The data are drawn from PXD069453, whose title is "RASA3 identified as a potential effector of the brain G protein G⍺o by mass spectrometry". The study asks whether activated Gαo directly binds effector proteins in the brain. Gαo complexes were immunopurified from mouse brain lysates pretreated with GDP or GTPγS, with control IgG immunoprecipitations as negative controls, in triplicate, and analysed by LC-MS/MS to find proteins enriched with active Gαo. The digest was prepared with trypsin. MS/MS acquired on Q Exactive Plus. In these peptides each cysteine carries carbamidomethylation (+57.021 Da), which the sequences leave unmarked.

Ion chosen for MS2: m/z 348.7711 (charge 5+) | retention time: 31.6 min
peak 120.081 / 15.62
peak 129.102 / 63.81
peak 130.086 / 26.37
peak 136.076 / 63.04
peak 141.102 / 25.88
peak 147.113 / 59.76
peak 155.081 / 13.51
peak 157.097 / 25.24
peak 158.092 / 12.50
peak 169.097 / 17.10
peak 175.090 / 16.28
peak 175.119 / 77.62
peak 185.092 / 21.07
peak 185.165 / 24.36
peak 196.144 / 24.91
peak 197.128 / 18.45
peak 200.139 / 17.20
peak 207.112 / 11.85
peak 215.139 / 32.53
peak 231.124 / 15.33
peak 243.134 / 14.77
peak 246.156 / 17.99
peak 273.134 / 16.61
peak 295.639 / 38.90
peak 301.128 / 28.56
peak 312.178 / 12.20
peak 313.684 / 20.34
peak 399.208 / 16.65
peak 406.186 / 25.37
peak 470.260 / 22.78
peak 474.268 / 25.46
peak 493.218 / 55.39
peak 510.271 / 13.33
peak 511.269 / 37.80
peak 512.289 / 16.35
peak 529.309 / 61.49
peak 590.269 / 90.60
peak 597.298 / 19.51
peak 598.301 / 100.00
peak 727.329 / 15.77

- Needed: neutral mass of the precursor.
  1738.819 Da; that is (m/z − 1.00728) times 5.

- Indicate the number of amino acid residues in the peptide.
  15 residues.

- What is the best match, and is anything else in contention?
  VLEAGDKHYHPSCAR
Match confidence: very strong, 99%

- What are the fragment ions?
  Imm-Y 136.076, y1-NH3 158.092, y1 175.119, a2 185.165, y2 246.156, y5++ 295.639, y3 406.186, b5 470.260, y4 493.218, y5 590.269, y6 727.329

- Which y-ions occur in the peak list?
  y1, y2, y3, y4, y5 and y6.

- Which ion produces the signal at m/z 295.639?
  The peak at m/z 295.639 is the ion y5++, which here means the last 5 residues (PSCAR), charge 2+.